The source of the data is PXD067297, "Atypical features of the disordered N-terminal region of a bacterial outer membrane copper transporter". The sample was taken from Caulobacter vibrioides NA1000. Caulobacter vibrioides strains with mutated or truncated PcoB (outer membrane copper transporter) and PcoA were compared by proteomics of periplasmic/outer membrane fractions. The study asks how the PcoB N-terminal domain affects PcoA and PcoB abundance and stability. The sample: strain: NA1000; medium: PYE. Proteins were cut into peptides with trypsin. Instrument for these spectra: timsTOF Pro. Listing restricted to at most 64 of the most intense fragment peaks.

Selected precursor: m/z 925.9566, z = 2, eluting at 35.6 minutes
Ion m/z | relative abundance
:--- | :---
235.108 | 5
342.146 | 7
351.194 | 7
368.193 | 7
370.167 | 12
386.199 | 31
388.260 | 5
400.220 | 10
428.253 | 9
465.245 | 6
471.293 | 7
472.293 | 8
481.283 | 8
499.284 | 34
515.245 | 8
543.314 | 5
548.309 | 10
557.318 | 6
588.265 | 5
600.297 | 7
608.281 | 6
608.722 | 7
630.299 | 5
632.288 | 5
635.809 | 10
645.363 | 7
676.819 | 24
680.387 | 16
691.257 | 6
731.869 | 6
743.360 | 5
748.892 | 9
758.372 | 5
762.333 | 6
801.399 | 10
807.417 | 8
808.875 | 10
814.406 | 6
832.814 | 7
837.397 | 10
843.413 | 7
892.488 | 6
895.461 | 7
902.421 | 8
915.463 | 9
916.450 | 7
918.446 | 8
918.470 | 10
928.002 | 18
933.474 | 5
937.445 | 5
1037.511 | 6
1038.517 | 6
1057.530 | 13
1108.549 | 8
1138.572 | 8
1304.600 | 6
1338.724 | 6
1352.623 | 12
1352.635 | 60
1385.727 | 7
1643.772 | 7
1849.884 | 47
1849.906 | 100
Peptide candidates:
1. VQSAIPM(+15.99)ATVC(+57.02)EPYIR: 90%
Calculated monoisotopic mass: 1849.9066 Da; Precursor mass error: -4.3 ppm; Share of listed intensity explained: 33%; Protein match: Uridylate kinase (pyrH, Q9A705); Position in protein: 105-120; Order not fixed by the main ion series: V1-A4, P6-M7, C11-E12, P13-R16
Ions assigned:
- b4-H2O, 368.19
- b4, 386.20
- int(QSAI), 400.22
- a5, 471.29
- b5-H2O, 481.28
- b5, 499.28
- y4, 548.31
- y11++, 676.82
- b8, 814.41
- y6, 837.40
- b9, 915.46
- y7-H2O, 918.45
- y8, 1037.51
- y8 13C, 1038.52
- y9, 1108.55
- y11, 1352.64